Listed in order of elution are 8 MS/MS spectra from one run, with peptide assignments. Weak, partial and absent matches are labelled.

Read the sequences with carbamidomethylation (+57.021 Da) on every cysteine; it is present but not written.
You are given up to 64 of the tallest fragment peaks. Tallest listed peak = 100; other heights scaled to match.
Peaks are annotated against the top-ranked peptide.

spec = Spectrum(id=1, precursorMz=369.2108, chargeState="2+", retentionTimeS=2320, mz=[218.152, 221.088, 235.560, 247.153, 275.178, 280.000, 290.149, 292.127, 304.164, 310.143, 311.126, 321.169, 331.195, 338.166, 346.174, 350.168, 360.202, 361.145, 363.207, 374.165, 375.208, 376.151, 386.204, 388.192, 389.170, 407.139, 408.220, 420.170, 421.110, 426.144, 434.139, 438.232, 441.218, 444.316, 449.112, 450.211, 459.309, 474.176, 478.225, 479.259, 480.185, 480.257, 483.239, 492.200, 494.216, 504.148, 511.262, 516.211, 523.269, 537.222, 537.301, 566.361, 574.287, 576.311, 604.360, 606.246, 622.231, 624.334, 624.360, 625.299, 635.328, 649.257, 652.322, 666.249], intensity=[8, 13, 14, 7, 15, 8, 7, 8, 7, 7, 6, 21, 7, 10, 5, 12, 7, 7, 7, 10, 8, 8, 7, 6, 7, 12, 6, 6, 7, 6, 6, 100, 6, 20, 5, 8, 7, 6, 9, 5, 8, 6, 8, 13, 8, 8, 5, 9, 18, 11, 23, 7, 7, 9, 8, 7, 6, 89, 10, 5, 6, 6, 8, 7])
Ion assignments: y2 (218.152); y4 (438.232); y5 (537.301); y6 (624.334); y6-NH3 2+ (304.164); precursor-H2O 2+ (360.202); internal YGA (292.127)
Sequence: LSVYGAK
Match confidence: 70%

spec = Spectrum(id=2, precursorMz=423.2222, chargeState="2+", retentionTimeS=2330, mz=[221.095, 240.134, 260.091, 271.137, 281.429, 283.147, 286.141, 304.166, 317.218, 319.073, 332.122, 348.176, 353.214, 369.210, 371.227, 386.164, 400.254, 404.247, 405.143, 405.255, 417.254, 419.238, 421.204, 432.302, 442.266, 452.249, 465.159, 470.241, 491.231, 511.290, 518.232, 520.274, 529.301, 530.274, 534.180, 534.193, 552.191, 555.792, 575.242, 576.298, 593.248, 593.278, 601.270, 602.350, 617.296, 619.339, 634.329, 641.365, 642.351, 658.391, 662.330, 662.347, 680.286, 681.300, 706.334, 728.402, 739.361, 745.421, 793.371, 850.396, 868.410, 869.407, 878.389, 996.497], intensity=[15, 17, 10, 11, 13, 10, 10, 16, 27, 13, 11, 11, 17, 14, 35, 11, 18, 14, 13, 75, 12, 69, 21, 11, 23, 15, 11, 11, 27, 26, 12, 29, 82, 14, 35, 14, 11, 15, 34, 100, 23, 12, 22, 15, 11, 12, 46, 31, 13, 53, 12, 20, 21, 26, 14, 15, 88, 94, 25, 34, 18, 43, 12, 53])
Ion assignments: no ion series assigned
Sequence: unassigned

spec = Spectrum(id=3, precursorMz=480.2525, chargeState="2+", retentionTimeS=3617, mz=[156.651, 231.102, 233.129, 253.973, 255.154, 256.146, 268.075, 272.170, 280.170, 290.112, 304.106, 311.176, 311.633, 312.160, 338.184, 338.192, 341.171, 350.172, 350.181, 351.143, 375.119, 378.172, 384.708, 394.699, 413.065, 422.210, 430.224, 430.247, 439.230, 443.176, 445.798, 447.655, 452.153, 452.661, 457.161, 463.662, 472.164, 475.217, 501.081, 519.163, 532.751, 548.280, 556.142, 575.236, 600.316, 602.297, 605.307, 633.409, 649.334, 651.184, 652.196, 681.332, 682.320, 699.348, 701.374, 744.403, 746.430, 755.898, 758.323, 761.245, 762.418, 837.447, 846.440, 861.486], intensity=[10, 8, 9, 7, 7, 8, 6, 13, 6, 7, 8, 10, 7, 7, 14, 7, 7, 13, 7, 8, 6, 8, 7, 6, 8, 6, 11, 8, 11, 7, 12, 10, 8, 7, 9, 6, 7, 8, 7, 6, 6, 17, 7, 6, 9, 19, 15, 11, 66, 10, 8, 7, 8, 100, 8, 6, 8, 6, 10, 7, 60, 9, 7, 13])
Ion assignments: y2 (338.184); y3 (439.230); y4 (602.297); y5 (699.348); y5 2+ (350.181); y3-NH3 (422.210); y5-H2O (681.332); y5-NH3 (682.320); y5-H2O 2+ (341.171)
Sequence: LFPYTYR
Match confidence: 70%

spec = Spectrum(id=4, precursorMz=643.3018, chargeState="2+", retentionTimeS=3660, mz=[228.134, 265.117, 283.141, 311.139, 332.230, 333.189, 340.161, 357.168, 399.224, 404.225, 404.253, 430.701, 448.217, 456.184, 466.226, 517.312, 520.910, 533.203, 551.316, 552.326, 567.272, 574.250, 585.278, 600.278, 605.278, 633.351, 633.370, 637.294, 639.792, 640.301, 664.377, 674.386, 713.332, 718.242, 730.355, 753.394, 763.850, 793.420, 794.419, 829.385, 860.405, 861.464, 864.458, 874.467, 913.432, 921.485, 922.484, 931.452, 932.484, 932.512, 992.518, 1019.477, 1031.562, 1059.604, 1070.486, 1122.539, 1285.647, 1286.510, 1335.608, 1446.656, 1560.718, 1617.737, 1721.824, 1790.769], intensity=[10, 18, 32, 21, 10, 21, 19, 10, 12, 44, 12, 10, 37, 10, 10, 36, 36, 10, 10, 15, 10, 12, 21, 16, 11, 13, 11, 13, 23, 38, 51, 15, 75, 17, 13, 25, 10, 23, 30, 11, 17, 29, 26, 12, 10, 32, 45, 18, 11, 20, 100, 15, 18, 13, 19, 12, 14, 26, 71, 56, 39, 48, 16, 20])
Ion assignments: no ion series assigned
Sequence: unknown
Several fragments fit a peptide of similar m/z: YEAGAEFLASAR (2+, m/z 642.81): y3 (333.189); y4 (404.225); y5 (517.312); y6 (664.377); y7 (793.420); y8 (864.458); y9 (921.485); y10 (992.518)

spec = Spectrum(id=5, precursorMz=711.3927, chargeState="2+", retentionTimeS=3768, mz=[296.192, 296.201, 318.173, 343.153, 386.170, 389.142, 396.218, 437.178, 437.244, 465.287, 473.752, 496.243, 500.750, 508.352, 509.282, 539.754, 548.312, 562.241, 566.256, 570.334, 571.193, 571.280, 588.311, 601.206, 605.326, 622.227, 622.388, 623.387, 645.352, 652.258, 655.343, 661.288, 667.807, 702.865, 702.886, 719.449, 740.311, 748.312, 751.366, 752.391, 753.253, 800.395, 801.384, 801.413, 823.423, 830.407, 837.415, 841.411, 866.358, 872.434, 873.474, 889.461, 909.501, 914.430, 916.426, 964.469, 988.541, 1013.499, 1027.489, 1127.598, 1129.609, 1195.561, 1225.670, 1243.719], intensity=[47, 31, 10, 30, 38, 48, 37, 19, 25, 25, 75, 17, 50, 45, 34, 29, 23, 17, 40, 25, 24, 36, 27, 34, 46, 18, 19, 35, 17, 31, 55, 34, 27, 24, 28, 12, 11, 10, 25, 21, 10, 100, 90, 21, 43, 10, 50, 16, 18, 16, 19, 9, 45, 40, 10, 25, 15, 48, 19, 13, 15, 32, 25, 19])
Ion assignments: y5 (588.311); y7 (800.395); y8 (914.430); y9 (1013.499); y11 (1225.670); b3 (296.201); b5 (508.352); b6 (622.388); b7 (719.449); y5-NH3 (571.280); precursor-NH3 2+ (702.886)
Sequence: PVVIVNPDENGLR
Match confidence: 90%
Elemental formula: C62H104N18O20 | Order not shown by the fragments: P1-V2, E9-R13

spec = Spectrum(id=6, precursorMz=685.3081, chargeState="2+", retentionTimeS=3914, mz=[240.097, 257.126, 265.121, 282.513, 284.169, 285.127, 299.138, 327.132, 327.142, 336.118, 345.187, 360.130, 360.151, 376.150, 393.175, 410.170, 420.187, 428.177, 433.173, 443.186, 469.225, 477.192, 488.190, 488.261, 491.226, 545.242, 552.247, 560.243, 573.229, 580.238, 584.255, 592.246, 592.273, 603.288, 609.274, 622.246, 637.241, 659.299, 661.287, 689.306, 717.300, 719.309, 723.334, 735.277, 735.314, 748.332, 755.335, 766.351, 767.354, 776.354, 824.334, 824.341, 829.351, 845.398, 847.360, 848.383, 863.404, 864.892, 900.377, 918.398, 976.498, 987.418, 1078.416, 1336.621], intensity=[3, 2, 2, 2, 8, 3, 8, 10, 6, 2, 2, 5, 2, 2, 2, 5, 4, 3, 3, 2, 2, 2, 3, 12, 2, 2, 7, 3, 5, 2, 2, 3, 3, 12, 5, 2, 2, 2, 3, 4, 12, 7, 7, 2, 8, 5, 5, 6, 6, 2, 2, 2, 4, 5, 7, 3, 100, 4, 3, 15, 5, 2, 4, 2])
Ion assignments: no ion series assigned
Sequence: none found

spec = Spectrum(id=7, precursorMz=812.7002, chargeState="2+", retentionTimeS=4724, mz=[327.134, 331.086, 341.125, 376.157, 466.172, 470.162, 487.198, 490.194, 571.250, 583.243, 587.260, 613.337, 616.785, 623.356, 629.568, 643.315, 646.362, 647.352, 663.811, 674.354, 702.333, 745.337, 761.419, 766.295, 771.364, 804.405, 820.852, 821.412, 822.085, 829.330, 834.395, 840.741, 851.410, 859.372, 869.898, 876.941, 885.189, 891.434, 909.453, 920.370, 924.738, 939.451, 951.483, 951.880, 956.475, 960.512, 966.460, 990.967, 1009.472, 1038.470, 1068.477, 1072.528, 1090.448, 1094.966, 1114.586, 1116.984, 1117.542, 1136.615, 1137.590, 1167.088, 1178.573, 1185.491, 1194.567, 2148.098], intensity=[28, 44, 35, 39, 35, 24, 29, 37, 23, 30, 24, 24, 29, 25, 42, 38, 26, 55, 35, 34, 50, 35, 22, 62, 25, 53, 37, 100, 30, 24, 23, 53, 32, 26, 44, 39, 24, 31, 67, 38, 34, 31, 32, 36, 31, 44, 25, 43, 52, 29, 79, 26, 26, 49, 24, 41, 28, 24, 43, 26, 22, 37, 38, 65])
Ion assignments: no ion series assigned
Sequence: no peptide assigned

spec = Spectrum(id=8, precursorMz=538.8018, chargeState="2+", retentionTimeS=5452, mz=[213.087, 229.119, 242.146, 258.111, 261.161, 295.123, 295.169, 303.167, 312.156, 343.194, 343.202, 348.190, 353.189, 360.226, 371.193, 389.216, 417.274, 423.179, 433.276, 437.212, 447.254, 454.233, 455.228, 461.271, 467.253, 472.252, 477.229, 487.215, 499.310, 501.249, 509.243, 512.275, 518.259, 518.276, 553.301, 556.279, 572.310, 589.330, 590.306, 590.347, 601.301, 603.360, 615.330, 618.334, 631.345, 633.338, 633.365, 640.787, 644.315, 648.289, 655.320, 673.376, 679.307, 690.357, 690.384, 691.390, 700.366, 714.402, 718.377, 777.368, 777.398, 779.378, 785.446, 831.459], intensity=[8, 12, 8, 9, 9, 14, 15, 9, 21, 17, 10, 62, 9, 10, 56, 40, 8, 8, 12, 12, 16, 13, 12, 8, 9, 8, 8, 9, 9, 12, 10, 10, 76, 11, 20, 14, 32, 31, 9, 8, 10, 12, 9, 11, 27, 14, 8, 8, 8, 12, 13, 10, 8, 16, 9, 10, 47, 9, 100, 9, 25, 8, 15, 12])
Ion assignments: no ion series assigned
Sequence: not identified

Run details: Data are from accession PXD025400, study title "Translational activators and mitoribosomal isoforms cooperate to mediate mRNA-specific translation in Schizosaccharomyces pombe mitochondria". Origin (species): Schizosaccharomyces pombe 927. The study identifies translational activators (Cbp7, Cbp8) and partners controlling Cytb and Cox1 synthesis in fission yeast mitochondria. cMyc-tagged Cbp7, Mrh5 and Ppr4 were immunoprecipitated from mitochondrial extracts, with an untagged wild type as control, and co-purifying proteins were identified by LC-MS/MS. Sample conditions: material: mitochondria; extract: anti-cMyc immunoprecipitate. Enzymatic digestion was performed using trypsin. Which instrument? timsTOF Pro.